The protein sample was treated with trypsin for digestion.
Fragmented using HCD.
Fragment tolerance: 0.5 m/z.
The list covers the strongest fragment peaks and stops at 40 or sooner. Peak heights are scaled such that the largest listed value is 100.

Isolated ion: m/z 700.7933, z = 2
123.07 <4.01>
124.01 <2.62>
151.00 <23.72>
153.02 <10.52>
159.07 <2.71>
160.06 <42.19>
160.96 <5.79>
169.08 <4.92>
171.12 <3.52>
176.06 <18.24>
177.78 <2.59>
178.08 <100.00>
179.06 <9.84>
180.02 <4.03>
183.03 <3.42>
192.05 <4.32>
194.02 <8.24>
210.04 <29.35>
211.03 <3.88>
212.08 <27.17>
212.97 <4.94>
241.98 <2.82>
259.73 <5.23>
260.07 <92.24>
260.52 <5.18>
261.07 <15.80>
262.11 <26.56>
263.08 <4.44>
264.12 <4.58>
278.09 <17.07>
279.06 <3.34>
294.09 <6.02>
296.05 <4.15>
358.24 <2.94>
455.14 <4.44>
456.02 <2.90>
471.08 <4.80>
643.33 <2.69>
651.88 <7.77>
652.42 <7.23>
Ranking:
1. EETYTC(cam)VC(cam)PGGK, probability 0.25
Precursor neutral mass: 1399.572 Da
Peak identities: 358.24 = y4